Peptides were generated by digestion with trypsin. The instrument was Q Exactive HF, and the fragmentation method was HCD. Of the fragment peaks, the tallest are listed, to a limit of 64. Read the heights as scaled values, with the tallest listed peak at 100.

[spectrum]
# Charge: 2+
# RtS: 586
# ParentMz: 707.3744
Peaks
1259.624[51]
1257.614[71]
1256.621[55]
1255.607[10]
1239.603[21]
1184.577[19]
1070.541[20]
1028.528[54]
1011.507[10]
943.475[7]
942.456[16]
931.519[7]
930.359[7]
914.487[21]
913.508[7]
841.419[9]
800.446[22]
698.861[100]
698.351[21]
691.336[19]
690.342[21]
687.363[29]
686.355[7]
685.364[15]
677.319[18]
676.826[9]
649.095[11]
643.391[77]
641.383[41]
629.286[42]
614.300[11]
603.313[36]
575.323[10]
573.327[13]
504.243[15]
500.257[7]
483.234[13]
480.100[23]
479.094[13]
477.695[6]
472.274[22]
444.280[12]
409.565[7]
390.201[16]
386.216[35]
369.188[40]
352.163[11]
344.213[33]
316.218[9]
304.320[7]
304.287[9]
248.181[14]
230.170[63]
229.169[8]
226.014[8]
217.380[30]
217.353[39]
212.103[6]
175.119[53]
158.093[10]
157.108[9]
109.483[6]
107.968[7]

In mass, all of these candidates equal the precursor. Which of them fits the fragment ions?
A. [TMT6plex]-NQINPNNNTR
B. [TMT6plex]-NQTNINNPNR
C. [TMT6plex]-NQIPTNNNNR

B

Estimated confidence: 0.99
Annotated peaks: {"175.119": "y1 +R", "386.216": "y3 +PN", "500.257": "y4 +N", "614.300": "y5 +N", "841.419": "y7 +NI", "1070.541": "y9 +QT", "344.213": "b1 +[TMT6plex]-N", "472.274": "b2 +Q", "573.327": "b3 +T", "687.363": "b4 +N", "800.446": "b5 +I", "914.487": "b6 +N", "1028.528": "b7 +N", "157.108": "y1-H2O", "158.093": "y1-NH3", "369.188": "y3-NH3", "483.234": "y4-NH3", "1011.507": "b7-NH3", "316.218": "a1", "444.280": "a2", "698.861": "p-NH3++", "230.170": "intact tag"}